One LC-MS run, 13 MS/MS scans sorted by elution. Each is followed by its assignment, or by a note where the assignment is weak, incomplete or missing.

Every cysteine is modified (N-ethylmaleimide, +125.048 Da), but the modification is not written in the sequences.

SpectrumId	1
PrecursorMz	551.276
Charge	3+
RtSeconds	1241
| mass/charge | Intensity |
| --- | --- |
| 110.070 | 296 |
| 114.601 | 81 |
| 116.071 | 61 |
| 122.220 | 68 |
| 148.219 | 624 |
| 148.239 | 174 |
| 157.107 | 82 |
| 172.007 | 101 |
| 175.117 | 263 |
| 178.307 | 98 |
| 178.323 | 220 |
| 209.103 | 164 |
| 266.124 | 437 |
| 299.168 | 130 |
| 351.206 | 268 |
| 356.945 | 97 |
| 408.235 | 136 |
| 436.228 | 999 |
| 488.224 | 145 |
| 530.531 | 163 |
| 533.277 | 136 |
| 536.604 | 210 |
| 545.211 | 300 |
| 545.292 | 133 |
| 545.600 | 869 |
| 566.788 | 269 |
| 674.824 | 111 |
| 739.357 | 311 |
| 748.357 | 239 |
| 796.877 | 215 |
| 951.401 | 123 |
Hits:
* RFSEGTSADREIQR: 90%
Modified residues: none
Calculated mass: 1650.8074 Da
Share of listed intensity explained: 32%
Assigned peaks: 175.117 = y1, 351.206 = y5²⁺, 566.788 = y10²⁺, 674.824 = y12²⁺, 748.357 = y13²⁺, 739.357 = b13²⁺, 157.107 = y1-H2O, 545.600 = precursor-NH3³⁺

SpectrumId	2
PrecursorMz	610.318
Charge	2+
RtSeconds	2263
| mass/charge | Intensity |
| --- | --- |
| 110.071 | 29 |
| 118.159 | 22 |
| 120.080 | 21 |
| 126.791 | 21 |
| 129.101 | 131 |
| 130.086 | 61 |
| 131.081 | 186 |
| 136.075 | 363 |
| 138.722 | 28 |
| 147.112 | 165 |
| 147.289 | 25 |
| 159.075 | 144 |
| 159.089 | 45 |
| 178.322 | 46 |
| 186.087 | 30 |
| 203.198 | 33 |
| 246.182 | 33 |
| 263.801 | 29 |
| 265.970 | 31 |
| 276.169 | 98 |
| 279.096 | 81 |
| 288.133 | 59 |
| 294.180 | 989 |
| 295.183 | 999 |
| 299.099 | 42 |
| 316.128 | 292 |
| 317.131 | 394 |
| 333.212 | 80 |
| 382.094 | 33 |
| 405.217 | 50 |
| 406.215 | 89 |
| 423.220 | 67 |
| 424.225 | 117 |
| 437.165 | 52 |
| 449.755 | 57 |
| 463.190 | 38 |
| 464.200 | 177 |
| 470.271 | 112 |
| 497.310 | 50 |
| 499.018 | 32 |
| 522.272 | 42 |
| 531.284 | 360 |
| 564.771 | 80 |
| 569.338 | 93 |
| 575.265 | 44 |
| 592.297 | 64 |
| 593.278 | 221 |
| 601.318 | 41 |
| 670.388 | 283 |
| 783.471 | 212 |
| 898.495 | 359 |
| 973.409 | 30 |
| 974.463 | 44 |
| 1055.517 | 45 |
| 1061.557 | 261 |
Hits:
* SAYDLTVHSVK: 99%
Modified residues: none
Calculated mass: 1218.6245 Da
Share of listed intensity explained: 44%
Assigned peaks: 147.112 = y1, 246.182 = y2, 333.212 = y3, 470.271 = y4, 569.338 = y5, 670.388 = y6, 783.471 = y7, 898.495 = y8, 449.755 = y8²⁺, 1061.557 = y9, 531.284 = y9²⁺, 159.075 = b2, 437.165 = b4, 974.463 = b9, 129.101 = y1-H2O, 130.086 = y1-NH3, 276.169 = y5-H2O²⁺, 522.272 = y9-H2O²⁺, 1055.517 = b10-H2O, 131.081 = a2, 601.318 = precursor-H2O²⁺, 279.096 = int. YD, 110.071 = imm H, 136.075 = imm Y

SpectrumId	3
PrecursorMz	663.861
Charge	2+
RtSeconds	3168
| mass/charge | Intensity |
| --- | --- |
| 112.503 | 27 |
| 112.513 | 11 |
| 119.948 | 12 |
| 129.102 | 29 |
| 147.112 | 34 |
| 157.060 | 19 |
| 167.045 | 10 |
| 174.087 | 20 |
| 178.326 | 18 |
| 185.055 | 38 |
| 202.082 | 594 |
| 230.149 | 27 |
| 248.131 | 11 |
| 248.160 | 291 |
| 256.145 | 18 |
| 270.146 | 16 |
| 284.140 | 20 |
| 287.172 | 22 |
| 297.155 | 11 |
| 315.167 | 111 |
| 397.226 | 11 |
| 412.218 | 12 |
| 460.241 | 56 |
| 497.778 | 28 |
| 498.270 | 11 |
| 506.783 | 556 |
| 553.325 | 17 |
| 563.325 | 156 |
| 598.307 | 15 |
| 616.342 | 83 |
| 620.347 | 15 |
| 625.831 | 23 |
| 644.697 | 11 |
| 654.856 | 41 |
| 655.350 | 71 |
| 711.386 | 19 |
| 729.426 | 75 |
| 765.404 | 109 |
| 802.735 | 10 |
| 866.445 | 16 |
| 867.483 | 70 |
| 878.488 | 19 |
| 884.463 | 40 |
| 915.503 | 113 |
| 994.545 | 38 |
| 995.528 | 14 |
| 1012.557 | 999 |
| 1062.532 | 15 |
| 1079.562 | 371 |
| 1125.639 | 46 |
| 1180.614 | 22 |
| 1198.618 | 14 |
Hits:
* SNLPWLRPDTK: 99%
Modified residues: none
Calculated mass: 1325.7092 Da
Share of listed intensity explained: 94%
Assigned peaks: 147.112 = y1, 248.160 = y2, 460.241 = y4, 616.342 = y5, 729.426 = y6, 915.503 = y7, 1012.557 = y8, 506.783 = y8²⁺, 1125.639 = y9, 563.325 = y9²⁺, 620.347 = y10²⁺, 202.082 = b2, 315.167 = b3, 412.218 = b4, 711.386 = b6, 867.483 = b7, 1079.562 = b9, 1180.614 = b10, 129.102 = y1-H2O, 230.149 = y2-H2O, 994.545 = y8-H2O, 995.528 = y8-NH3, 497.778 = y8-H2O²⁺, 498.270 = y8-NH3²⁺, 185.055 = b2-NH3, 297.155 = b3-H2O, 1062.532 = b9-NH3, 174.087 = a2, 287.172 = a3, 654.856 = precursor-H2O²⁺, 655.350 = precursor-NH3²⁺, 256.145 = int. PW-CO, 284.140 = int. PW, 397.226 = int. LPW, 553.325 = int. PWLR, 765.404 = int. PWLRPD

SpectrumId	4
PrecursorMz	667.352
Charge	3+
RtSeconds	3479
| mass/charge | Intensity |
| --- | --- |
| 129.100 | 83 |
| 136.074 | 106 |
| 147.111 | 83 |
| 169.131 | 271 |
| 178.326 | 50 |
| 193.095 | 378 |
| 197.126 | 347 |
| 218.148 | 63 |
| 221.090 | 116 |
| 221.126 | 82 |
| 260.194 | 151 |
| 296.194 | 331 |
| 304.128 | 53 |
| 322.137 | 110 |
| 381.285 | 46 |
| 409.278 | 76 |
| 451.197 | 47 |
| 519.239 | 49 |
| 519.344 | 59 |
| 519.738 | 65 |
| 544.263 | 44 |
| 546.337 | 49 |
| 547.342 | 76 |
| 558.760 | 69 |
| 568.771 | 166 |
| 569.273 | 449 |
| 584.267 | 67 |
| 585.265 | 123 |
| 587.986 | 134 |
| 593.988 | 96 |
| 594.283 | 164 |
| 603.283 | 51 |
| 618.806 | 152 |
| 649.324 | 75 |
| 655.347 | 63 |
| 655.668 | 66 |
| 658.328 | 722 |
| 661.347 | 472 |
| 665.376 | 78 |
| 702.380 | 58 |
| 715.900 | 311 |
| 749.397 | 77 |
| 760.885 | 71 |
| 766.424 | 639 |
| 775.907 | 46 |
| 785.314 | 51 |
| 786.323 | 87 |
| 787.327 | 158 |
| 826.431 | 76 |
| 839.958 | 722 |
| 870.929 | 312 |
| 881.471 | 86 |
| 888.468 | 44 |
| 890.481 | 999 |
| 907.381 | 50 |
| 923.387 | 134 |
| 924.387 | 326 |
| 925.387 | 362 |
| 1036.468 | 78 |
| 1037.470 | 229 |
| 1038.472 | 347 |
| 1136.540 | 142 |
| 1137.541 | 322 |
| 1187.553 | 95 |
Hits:
* GYTFTTTAEREIVRDIK: 90%
Modified residues: none
Calculated mass: 1999.0375 Da
Share of listed intensity explained: 42%
Assigned peaks: 147.111 = y1, 260.194 = y2, 665.376 = y11²⁺, 715.900 = y12²⁺, 766.424 = y13²⁺, 839.958 = y14²⁺, 890.481 = y15²⁺, 593.988 = y15³⁺, 221.090 = b2, 322.137 = b3, 870.929 = b15²⁺, 129.100 = y1-H2O, 881.471 = y15-H2O²⁺, 304.128 = b3-H2O, 451.197 = b4-H2O, 193.095 = a2, 661.347 = precursor-H2O³⁺, 136.074 = imm Y

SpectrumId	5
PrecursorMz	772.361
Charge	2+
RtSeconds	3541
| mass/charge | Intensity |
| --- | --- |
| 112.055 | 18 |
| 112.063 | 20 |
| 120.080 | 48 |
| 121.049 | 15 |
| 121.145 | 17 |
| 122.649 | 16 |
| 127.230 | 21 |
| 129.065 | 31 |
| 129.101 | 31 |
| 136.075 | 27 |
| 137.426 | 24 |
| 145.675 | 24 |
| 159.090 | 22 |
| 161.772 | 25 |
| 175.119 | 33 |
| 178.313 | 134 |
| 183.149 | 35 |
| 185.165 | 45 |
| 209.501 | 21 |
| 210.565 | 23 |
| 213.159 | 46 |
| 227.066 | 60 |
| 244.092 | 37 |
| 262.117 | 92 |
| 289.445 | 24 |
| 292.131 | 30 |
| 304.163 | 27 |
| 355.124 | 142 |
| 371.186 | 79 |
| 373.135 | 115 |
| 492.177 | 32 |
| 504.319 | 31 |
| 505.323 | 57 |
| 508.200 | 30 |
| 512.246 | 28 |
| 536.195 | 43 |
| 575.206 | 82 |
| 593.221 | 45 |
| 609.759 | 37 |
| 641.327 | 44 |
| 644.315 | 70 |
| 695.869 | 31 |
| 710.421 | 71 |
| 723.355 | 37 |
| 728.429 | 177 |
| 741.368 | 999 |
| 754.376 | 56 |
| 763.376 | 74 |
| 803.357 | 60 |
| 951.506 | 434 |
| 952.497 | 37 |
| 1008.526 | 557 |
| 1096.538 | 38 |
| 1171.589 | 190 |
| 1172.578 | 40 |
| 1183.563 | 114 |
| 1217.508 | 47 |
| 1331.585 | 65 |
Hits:
* EDQYGPLPPGWER: 99%
Modified residues: none
Calculated mass: 1542.7103 Da
Share of listed intensity explained: 66%
Assigned peaks: 175.119 = y1, 304.163 = y2, 644.315 = y5, 741.368 = y6, 371.186 = y6²⁺, 951.506 = y8, 1008.526 = y9, 1171.589 = y10, 373.135 = b3, 536.195 = b4, 593.221 = b5, 803.357 = b7, 723.355 = y6-H2O, 641.327 = y11-H2O²⁺, 227.066 = b2-H2O, 355.124 = b3-H2O, 575.206 = b5-H2O, 508.200 = a4, 244.092 = int. DQ, 292.131 = int. QY, 136.075 = imm Y, 159.090 = imm W

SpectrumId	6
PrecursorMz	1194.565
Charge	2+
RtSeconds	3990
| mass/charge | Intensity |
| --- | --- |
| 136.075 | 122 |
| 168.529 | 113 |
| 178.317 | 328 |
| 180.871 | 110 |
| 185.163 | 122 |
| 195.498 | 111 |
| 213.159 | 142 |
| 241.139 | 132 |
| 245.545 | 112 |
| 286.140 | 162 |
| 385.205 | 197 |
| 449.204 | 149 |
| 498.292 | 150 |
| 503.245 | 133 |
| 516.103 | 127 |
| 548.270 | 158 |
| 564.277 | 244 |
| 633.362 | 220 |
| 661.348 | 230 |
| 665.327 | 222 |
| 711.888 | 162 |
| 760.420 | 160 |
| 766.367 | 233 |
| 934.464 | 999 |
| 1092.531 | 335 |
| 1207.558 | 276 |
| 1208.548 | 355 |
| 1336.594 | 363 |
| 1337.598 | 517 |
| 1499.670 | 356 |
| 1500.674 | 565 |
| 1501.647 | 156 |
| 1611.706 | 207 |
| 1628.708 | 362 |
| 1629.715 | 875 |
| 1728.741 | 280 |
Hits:
* VLYDGLVEYEDGTPATTSQMAK: 99%
Modified residues: none
Calculated mass: 2387.1203 Da
Share of listed intensity explained: 65%
Assigned peaks: 564.277 = y5, 665.327 = y6, 766.367 = y7, 934.464 = y9, 1092.531 = y11, 1207.558 = y12, 1336.594 = y13, 1499.670 = y14, 1628.708 = y15, 213.159 = b2, 548.270 = b5, 661.348 = b6, 760.420 = b7, 185.163 = a2, 633.362 = a6, 286.140 = int. DGL, 385.205 = int. DGLV, 449.204 = int. LYDG, 136.075 = imm Y, 1337.598 = y13+i, 1500.674 = y14+i

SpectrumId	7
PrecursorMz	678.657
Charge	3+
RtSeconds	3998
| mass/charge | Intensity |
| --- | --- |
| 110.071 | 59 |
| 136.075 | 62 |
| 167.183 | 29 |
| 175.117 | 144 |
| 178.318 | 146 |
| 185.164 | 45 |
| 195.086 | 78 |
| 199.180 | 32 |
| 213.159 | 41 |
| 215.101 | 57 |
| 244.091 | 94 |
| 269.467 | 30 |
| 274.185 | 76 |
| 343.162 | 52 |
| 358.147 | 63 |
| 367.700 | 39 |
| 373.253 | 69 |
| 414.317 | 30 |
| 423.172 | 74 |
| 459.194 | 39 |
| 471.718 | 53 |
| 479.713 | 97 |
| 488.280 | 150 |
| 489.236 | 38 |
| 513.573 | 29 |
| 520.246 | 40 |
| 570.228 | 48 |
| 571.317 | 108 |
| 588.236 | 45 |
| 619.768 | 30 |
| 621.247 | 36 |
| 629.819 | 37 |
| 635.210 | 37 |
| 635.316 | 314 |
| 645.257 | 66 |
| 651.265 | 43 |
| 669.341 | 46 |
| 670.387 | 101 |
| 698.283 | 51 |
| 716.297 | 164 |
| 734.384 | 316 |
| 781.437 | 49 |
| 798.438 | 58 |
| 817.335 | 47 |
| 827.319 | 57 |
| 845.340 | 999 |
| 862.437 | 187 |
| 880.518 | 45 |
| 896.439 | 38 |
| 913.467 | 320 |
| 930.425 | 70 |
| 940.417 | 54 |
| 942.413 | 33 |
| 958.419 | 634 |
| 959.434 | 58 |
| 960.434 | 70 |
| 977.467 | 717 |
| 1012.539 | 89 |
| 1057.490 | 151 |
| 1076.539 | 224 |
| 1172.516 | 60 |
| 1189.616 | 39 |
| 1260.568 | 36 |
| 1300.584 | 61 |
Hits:
* GHYTEGAELVDQVM(ox)DVVR: 99%
Modified residues: oxidation on M14
Calculated mass: 2032.9524 Da
Share of listed intensity explained: 88%
Assigned peaks: 175.117 = y1, 274.185 = y2, 373.253 = y3, 488.280 = y4, 635.316 = y5, 734.384 = y6, 367.700 = y6²⁺, 862.437 = y7, 977.467 = y8, 489.236 = y8²⁺, 1076.539 = y9, 1189.616 = y10, 195.086 = b2, 358.147 = b3, 459.194 = b4, 588.236 = b5, 645.257 = b6, 716.297 = b7, 845.340 = b8, 423.172 = b8²⁺, 958.419 = b9, 479.713 = b9²⁺, 1057.490 = b10, 1172.516 = b11, 1300.584 = b12, 930.425 = b17²⁺, 571.317 = y5-CH4SO, 670.387 = y6-CH4SO, 798.438 = y7-CH4SO, 913.467 = y8-CH4SO, 960.434 = y8-NH3, 1012.539 = y9-CH4SO, 570.228 = b5-H2O, 698.283 = b7-H2O, 827.319 = b8-H2O, 940.417 = b9-H2O, 520.246 = b10-H2O²⁺, 185.164 = int. LV-CO, 213.159 = int. LV, 215.101 = int. VD, 244.091 = int. DQ, 343.162 = int. VDQ, 110.071 = imm H, 136.075 = imm Y

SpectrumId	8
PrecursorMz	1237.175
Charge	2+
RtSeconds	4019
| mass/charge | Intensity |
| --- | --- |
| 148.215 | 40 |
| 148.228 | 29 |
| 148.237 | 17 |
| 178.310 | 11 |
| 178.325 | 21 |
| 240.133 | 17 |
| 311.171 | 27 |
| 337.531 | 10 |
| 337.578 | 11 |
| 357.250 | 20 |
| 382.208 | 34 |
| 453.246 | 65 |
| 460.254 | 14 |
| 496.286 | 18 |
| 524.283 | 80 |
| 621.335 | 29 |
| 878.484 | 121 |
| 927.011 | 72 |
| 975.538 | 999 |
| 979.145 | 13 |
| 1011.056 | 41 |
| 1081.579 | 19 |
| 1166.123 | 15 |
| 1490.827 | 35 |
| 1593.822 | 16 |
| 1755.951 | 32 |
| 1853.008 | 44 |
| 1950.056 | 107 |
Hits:
* AAPAAAAPPPPAPVAAAPAAAVADEPLK: 90%
Modified residues: none
Calculated mass: 2472.3377 Da
Share of listed intensity explained: 91%
Species: Rhodotorula toruloides
Assigned peaks: 357.250 = y3, 1081.579 = y11, 1490.827 = y16, 1755.951 = y19, 878.484 = y19²⁺, 1853.008 = y20, 927.011 = y20²⁺, 1950.056 = y21, 975.538 = y21²⁺, 1011.056 = y22²⁺, 1166.123 = y26²⁺, 240.133 = b3, 311.171 = b4, 382.208 = b5, 453.246 = b6, 524.283 = b7, 621.335 = b8, 496.286 = a7, 460.254 = int. PPPPA

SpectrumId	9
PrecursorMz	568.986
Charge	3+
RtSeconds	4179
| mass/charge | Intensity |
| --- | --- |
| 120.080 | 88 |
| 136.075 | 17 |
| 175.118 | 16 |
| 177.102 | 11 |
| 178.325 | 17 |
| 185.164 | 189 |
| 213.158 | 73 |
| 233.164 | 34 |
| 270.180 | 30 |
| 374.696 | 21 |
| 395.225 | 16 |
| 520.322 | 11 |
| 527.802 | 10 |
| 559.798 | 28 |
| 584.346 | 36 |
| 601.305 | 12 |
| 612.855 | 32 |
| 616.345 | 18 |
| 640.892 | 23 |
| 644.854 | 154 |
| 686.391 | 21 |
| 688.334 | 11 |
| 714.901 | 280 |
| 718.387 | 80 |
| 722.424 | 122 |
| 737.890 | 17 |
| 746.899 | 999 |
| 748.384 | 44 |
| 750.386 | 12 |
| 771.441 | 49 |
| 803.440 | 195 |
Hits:
* VLGFGLSLERPTM(ox)IR: 99%
Modified residues: oxidation on M13
Calculated mass: 1703.9393 Da
Share of listed intensity explained: 87%
Assigned peaks: 175.118 = y1, 395.225 = y6²⁺, 559.798 = y9²⁺, 616.345 = y10²⁺, 644.854 = y11²⁺, 718.387 = y12²⁺, 746.899 = y13²⁺, 803.440 = y14²⁺, 213.158 = b2, 270.180 = b3, 584.346 = y10-CH4SO²⁺, 612.855 = y11-CH4SO²⁺, 686.391 = y12-CH4SO²⁺, 714.901 = y13-CH4SO²⁺, 737.890 = y13-H2O²⁺, 771.441 = y14-CH4SO²⁺, 527.802 = b10-H2O²⁺, 185.164 = a2, 120.080 = imm F

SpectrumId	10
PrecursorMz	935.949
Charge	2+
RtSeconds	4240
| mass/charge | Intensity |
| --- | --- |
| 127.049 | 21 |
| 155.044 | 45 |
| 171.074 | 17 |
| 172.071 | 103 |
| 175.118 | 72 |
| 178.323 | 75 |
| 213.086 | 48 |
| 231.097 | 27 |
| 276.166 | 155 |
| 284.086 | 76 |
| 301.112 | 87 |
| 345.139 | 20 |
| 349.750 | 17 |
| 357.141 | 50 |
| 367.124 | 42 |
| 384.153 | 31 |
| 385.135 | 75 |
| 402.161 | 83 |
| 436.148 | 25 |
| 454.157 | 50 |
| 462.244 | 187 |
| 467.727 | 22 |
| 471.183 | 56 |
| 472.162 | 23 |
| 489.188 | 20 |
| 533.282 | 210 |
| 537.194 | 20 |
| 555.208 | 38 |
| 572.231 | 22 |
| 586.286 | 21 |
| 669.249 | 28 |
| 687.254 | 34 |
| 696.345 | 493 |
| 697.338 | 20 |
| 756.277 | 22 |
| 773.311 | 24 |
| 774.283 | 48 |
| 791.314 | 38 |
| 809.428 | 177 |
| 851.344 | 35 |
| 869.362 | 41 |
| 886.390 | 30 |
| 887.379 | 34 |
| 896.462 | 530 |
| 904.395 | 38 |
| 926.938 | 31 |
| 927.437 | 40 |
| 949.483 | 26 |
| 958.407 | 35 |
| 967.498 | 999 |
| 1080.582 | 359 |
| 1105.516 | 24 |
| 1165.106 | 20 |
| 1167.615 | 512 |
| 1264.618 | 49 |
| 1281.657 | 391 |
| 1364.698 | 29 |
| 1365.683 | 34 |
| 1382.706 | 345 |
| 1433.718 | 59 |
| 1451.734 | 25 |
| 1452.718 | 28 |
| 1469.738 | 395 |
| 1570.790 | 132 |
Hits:
* GNETSTNSIASIYAWTR: 99%
Modified residues: none
Calculated mass: 1869.8857 Da
Share of listed intensity explained: 90%
Assigned peaks: 175.118 = y1, 276.166 = y2, 462.244 = y3, 533.282 = y4, 696.345 = y5, 809.428 = y6, 896.462 = y7, 967.498 = y8, 1080.582 = y9, 1167.615 = y10, 1281.657 = y11, 1382.706 = y12, 1469.738 = y13, 1570.790 = y14, 172.071 = b2, 301.112 = b3, 402.161 = b4, 489.188 = b5, 791.314 = b8, 904.395 = b9, 949.483 = y8-H2O, 1364.698 = y12-H2O, 1365.683 = y12-NH3, 1451.734 = y13-H2O, 1452.718 = y13-NH3, 155.044 = b2-NH3, 284.086 = b3-NH3, 384.153 = b4-H2O, 385.135 = b4-NH3, 471.183 = b5-H2O, 472.162 = b5-NH3, 572.231 = b6-H2O, 687.254 = b7-NH3, 773.311 = b8-H2O, 774.283 = b8-NH3, 886.390 = b9-H2O, 887.379 = b9-NH3, 958.407 = b10-NH3, 926.938 = precursor-H2O²⁺, 927.437 = precursor-NH3²⁺, 213.086 = int. ET-H2O, 231.097 = int. ET, 345.139 = int. NET

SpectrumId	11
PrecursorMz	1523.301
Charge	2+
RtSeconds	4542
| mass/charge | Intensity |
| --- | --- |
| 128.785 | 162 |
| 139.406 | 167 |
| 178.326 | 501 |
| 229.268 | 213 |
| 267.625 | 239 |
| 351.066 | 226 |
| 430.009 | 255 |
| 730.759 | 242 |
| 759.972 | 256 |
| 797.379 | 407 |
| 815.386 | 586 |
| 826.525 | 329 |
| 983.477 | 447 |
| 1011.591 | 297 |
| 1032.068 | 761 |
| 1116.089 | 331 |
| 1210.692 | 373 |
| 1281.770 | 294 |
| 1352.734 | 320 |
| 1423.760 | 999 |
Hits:
* AQPTASSATPAPPTSSAVAAAAGAGGAGPALLSIR: 60%
* other: 40%
Assigned peaks: 826.525 = y8, 1011.591 = y11, 1210.692 = y14, 1032.068 = y24²⁺, 1116.089 = y26²⁺, 1423.760 = y33²⁺, 815.386 = b9, 983.477 = b11, 797.379 = b9-H2O

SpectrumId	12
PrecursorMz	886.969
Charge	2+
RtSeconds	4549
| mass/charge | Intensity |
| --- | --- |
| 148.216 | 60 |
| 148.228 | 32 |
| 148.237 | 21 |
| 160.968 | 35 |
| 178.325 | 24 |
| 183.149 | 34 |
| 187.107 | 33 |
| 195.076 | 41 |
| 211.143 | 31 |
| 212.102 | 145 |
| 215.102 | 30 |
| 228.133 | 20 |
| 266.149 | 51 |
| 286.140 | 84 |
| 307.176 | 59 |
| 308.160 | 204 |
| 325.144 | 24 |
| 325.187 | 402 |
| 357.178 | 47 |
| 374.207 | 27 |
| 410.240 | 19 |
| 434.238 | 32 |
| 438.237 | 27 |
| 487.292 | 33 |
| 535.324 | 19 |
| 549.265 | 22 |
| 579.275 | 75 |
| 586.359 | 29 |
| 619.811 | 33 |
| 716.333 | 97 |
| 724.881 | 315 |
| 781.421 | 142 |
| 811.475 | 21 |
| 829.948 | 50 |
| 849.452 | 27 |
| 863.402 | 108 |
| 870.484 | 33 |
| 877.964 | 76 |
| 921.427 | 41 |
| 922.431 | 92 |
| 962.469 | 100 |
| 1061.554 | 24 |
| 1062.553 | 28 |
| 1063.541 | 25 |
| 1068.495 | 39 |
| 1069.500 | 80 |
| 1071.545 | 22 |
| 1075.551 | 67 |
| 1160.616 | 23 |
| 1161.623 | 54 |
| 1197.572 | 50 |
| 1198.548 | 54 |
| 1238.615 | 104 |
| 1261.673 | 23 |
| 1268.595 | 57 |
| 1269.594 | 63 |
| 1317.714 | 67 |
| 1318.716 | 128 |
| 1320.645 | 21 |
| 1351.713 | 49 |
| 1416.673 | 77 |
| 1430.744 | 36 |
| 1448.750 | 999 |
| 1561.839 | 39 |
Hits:
* NPLPIYLVFHGGSGSSK: 99%
Modified residues: none
Calculated mass: 1771.9257 Da
Share of listed intensity explained: 67%
Assigned peaks: 579.275 = y7, 716.333 = y8, 863.402 = y9, 962.469 = y10, 1075.551 = y11, 1238.615 = y12, 619.811 = y12²⁺, 1448.750 = y14, 724.881 = y14²⁺, 1561.839 = y15, 781.421 = y15²⁺, 829.948 = y16²⁺, 212.102 = b2, 325.187 = b3, 535.324 = b5, 811.475 = b7, 1430.744 = y14-H2O, 195.076 = b2-NH3, 307.176 = b3-H2O, 308.160 = b3-NH3, 877.964 = precursor-H2O²⁺, 183.149 = int. PL-CO, 211.143 = int. PL, 374.207 = int. PIY, 487.292 = int. LPIY, 586.359 = int. PIYLV
Likely also present: DVAAFAQFGSDLDASTR, charge 2, m/z 885.92; its peaks: 215.102 = b2, 286.140 = b3, 357.178 = b4, 434.238 = y4, 549.265 = y5, 921.427 = y9, 1068.495 = y10

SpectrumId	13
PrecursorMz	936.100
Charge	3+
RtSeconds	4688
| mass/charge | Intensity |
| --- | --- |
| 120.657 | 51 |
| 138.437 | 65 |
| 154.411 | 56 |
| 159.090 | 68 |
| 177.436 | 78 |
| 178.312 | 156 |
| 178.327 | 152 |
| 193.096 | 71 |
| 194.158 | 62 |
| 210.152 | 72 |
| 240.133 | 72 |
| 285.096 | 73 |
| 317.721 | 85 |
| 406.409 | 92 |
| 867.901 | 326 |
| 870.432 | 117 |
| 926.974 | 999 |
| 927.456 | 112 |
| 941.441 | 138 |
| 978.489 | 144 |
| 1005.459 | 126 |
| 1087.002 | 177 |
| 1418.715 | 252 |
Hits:
* GYIWNYGAFPQTWEDPAAQHPETK: 60%
* other: 40%
Assigned peaks: 978.489 = y9, 867.901 = y15²⁺, 941.441 = y16²⁺, 1005.459 = y18²⁺, 1087.002 = y19²⁺, 193.096 = a2, 240.133 = int. PAA, 159.090 = imm W

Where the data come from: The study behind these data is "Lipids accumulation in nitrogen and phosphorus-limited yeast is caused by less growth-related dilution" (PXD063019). Organisms in this study: Yarrowia lipolytica and Rhodotorula toruloides. The sample: strain: IFO0880; material: cells; method: label-free data-dependent acquisition, Orbitrap Fusion Lumos. Proteins were cut into peptides with trypsin. Spectra were acquired by HCD fragmentation.